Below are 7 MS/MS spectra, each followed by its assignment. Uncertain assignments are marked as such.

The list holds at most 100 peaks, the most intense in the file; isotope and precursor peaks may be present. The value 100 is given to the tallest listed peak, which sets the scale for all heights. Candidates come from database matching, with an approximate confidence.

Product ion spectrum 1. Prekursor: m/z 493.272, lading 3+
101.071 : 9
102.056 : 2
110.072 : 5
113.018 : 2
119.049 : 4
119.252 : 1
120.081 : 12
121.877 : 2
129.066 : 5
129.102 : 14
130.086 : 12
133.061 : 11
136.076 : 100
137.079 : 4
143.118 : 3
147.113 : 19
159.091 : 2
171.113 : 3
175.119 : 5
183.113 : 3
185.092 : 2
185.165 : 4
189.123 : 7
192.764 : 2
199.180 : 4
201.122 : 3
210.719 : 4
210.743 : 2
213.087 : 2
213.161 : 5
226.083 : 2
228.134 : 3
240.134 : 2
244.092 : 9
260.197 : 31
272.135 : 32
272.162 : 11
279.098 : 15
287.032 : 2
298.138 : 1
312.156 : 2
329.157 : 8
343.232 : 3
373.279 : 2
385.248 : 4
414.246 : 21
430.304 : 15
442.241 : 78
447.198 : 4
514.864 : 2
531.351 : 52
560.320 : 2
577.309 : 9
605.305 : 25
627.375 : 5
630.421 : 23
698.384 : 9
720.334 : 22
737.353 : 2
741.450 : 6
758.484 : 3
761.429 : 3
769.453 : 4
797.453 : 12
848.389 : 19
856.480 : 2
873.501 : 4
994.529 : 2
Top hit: RN(deam)GLYDQVTGILK (prob. 0.99)
Share of listed intensity explained: 80%
Observed mass: 1476.794 Da
Residues the ladder does not order: R1-N2
Annotation: 101.071 -> imm Q | 129.102 -> y1-H2O | 130.086 -> y1-NH3 | 136.076 -> imm Y | 137.079 -> imm Y 13C | 143.118 -> internal GL-CO | 147.113 -> y1 | 171.113 -> internal GL | 183.113 -> internal VT-H2O | 201.122 -> internal VT | 228.134 -> internal QV | 244.092 -> internal DQ | 260.197 -> y2 | 272.135 -> b2 | 272.162 -> internal TGI | 279.098 -> internal YD | 329.157 -> b3 | 373.279 -> y3 | 414.246 -> a4 | 430.304 -> y4 | 442.241 -> b4 | 531.351 -> y5 | 577.309 -> a5 | 605.305 -> b5 | 630.421 -> y6 | 720.334 -> b6 | 741.450 -> y7-NH3 | 758.484 -> y7 | 848.389 -> b7 | 856.480 -> y8-NH3 | 873.501 -> y8

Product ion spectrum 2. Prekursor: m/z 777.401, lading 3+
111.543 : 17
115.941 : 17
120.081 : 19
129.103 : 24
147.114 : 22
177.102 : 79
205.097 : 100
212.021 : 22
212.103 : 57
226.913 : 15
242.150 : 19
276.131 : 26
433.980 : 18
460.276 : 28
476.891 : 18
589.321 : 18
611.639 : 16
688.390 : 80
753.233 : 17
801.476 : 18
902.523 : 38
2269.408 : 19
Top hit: GFAPNLGSNEEALQTIVEAIEK (prob. 0.90)
Share of listed intensity explained: 77%
Observed mass: 2329.181 Da
Cleavage: one end was not made by the enzyme
Residues the ladder does not order: G1-F2, P4-Q14, A19-E21
Annotation: 120.081 -> imm F | 129.103 -> y1-H2O | 147.114 -> y1 | 177.102 -> a2 | 205.097 -> b2 | 212.103 -> internal PN | 242.150 -> internal LQ | 276.131 -> b3 | 460.276 -> y4 | 589.321 -> y5 | 688.390 -> y6 | 801.476 -> y7 | 902.523 -> y8

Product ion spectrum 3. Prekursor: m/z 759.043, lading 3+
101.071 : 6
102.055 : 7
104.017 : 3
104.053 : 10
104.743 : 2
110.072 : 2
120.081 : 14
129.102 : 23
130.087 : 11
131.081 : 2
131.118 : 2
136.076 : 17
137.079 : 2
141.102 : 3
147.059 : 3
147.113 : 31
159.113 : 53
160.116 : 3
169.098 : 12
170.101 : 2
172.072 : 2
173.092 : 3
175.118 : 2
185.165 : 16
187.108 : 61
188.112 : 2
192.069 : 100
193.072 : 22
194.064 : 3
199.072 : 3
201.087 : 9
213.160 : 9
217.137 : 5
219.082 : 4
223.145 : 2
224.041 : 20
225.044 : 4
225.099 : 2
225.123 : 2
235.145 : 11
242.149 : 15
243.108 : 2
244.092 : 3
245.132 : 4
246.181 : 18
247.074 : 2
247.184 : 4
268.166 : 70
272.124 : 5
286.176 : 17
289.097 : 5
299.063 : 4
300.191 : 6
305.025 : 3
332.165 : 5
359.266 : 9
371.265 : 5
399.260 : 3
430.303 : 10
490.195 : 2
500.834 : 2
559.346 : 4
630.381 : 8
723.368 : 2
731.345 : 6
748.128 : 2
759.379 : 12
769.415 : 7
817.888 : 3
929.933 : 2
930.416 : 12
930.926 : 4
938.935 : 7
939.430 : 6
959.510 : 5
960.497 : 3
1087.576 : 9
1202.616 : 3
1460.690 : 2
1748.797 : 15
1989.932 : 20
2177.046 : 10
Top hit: VSVLQNC[+71.0371]EEDKN[+0.9840]DVAEALVK (prob. 0.85)
Observed mass: 2274.107 Da
Annotation: 101.071 -> imm Q | 102.055 -> imm E | 129.102 -> y1-H2O | 130.087 -> y1-NH3 | 147.113 -> y1 | 159.113 -> a2 | 160.116 -> a2 13C | 169.098 -> b2-H2O | 170.101 -> b2-H2O 13C | 173.092 -> internal AE-CO | 185.165 -> internal VL-CO | 187.108 -> b2 | 188.112 -> b2 13C | 201.087 -> internal AE | 213.160 -> internal VL | 242.149 -> internal LQ | 243.108 -> internal QN | 246.181 -> y2 | 247.184 -> y2 13C | 268.166 -> b3-H2O | 272.124 -> internal AEA | 286.176 -> b3 | 289.097 -> internal NC[+71.0371] | 300.191 -> internal SVL | 359.266 -> y3 | 371.265 -> a4 | 399.260 -> b4 | 430.303 -> y4 | 559.346 -> y5 | 630.381 -> y6 | 817.888 -> y14++ | 929.933 -> y16-H2O++ | 930.416 -> y16-NH3++ | 938.935 -> y16++ | 939.430 -> y16++ 13C | 959.510 -> y9 | 1202.616 -> y11 | 1748.797 -> y15 | 1989.932 -> y17

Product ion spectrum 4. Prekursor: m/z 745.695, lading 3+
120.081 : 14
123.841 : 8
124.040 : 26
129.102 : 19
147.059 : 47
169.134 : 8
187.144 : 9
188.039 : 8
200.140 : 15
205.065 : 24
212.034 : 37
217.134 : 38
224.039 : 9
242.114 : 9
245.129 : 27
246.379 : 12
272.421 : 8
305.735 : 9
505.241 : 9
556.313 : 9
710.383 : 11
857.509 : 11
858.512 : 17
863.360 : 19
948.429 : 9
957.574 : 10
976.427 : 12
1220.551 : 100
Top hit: unknown
Observed mass: 2234.063 Da

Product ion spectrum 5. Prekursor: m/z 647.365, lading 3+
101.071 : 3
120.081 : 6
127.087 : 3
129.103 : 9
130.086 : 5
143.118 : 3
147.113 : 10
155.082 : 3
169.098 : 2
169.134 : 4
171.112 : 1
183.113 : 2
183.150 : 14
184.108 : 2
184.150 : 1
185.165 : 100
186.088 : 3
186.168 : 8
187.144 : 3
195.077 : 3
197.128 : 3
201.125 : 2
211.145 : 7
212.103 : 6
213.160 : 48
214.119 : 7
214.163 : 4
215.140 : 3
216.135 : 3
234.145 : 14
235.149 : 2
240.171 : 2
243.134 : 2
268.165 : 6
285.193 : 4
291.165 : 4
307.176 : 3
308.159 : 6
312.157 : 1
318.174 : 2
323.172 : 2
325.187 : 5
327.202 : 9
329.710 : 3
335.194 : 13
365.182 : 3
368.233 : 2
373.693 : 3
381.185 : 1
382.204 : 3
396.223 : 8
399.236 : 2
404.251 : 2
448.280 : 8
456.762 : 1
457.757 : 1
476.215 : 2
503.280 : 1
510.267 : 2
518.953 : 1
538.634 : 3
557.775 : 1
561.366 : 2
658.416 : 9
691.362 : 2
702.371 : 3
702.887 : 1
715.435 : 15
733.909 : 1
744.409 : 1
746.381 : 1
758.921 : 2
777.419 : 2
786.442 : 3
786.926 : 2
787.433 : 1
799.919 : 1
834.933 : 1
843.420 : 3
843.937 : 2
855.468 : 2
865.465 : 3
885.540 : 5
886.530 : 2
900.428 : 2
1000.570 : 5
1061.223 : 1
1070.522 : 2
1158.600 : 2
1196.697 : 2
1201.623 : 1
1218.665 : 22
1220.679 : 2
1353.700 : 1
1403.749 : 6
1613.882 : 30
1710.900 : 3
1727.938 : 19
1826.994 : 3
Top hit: unidentified
Observed mass: 1939.073 Da

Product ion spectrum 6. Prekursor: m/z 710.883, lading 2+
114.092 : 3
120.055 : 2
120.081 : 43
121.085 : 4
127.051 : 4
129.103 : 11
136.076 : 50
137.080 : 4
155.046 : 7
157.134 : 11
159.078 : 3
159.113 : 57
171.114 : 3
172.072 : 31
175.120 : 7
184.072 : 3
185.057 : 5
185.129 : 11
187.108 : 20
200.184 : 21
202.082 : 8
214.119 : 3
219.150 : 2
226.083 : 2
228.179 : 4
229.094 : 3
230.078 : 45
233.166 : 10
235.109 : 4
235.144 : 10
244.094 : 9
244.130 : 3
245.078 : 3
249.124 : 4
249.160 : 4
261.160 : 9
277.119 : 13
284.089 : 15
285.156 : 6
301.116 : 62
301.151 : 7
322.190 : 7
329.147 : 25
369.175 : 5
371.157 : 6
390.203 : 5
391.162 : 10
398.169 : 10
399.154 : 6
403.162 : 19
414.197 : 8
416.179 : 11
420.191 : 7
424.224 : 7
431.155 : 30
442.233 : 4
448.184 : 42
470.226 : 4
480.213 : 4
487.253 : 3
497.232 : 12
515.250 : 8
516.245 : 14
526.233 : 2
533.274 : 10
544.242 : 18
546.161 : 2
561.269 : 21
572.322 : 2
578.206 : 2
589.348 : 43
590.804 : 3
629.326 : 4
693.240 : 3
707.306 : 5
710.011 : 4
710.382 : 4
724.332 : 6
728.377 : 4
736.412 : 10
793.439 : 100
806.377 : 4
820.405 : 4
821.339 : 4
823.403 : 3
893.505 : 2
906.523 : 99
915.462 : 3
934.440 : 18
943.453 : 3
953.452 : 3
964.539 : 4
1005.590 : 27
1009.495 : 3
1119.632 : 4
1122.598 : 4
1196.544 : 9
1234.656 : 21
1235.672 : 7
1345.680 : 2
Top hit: SVNN(deam)VLGFPGIFR (prob. 0.50) or SVN(deam)NVLGFPGIFR (prob. 0.45)
Observed mass: 1419.751 Da
Annotation, assuming the first: 120.081 -> imm F | 121.085 -> imm F 13C | 159.113 -> a2 | 175.120 -> y1 | 187.108 -> b2 | 301.151 -> b3 | 322.190 -> y2 | 329.147 -> internal VNN(deam) | 398.169 -> b4-H2O | 399.154 -> b4-NH3 | 416.179 -> b4 | 442.233 -> internal NN(deam)VL | 487.253 -> a5 | 515.250 -> b5 | 572.322 -> y5-NH3 | 589.348 -> y5 | 736.412 -> y6 | 793.439 -> y7 | 906.523 -> y8 | 1005.590 -> y9 | 1234.656 -> y11

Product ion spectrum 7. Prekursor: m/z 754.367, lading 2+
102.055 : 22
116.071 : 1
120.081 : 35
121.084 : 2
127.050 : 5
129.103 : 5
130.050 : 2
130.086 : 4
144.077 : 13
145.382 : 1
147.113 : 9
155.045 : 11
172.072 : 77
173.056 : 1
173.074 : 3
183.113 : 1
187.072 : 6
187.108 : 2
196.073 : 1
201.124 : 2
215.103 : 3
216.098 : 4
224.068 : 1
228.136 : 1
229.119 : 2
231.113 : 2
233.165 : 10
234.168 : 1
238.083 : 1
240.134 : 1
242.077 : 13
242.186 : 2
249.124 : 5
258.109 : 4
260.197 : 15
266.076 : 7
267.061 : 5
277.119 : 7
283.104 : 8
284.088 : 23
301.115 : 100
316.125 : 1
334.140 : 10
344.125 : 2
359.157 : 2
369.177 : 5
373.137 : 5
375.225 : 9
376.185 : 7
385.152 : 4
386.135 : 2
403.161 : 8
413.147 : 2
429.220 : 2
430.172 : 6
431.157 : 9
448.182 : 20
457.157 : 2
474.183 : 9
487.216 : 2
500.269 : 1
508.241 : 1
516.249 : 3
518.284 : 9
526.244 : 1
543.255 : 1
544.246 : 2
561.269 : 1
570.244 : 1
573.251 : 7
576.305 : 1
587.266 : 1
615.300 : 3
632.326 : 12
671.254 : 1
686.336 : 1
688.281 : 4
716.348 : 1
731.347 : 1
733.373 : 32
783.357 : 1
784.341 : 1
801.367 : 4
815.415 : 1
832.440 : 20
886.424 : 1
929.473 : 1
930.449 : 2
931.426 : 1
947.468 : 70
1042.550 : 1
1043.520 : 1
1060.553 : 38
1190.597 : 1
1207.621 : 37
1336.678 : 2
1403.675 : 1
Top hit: NGEFIDVTNE(me)DLK (prob. 0.90)
Share of listed intensity explained: 85%
Observed mass: 1506.719 Da
Residues the ladder does not order: N1-G2
Annotation: 102.055 -> imm E | 120.081 -> imm F | 121.084 -> imm F 13C | 129.103 -> y1-H2O | 130.086 -> y1-NH3 | 144.077 -> a2 | 147.113 -> y1 | 155.045 -> b2-NH3 | 172.072 -> b2 | 173.074 -> b2 13C | 183.113 -> internal VT-H2O | 187.072 -> internal GE | 187.108 -> internal DV-CO | 201.124 -> internal VT | 215.103 -> internal DV | 216.098 -> internal TN | 229.119 -> internal ID | 242.186 -> y2-H2O | 249.124 -> internal EF-CO | 258.109 -> internal NE(me) | 260.197 -> y2 | 277.119 -> internal EF | 283.104 -> b3-H2O | 284.088 -> b3-NH3 | 301.115 -> b3 | 334.140 -> internal GEF | 359.157 -> internal TNE(me) | 373.137 -> internal NE(me)D | 375.225 -> y3 | 376.185 -> internal FID | 430.172 -> b4-H2O | 431.157 -> b4-NH3 | 448.182 -> b4 | 474.183 -> internal TNE(me)D | 500.269 -> y4-H2O | 518.284 -> y4 | 543.255 -> b5-H2O | 544.246 -> b5-NH3 | 561.269 -> b5 | 615.300 -> y5-NH3 | 632.326 -> y5 | 716.348 -> y6-NH3 | 733.373 -> y6 | 815.415 -> y7-NH3 | 832.440 -> y7 | 930.449 -> y8-NH3 | 947.468 -> y8 | 1042.550 -> y9-H2O | 1043.520 -> y9-NH3 | 1060.553 -> y9 | 1190.597 -> y10-NH3 | 1207.621 -> y10

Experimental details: The sample analysed here came from Bacillus subtilis subsp. subtilis str. 168. Proteolysis: trypsin. Mass spectrometer used: Q Exactive.